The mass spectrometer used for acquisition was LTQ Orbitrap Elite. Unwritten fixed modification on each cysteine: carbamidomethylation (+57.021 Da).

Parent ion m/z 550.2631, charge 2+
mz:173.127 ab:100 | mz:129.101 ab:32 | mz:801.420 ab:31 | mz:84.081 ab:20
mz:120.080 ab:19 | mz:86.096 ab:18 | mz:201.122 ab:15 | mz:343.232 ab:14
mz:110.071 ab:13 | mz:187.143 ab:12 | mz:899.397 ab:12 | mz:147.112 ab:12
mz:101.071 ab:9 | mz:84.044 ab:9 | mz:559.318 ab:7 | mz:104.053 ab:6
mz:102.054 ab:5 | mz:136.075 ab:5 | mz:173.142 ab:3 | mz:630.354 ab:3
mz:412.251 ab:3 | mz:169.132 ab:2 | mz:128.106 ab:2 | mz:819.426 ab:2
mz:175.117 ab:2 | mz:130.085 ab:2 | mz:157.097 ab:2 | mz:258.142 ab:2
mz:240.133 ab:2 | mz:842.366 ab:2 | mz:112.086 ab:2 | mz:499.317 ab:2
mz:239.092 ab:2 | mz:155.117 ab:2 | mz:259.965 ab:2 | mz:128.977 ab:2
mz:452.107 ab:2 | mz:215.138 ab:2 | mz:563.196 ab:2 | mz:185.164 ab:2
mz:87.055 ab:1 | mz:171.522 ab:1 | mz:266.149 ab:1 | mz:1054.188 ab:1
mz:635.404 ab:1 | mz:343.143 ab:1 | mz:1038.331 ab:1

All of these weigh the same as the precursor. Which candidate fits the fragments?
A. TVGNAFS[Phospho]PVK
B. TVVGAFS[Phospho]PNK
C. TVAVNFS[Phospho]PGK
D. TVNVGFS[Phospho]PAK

A fits best.

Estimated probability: 99%
What each peak is: y1 147.11; y3 343.23; y7 842.37; y8 899.40; b2 201.12; b3 258.14; y1-H2O 129.10; y1-NH3 130.09; y4-H3PO4 412.25; y5-H3PO4 559.32; y6-H3PO4 630.35; y8-H3PO4 801.42; b3-H2O 240.13; a2 173.13; internal VG 157.10; immonium K-NH3 84.08; immonium N 87.06; immonium F 120.08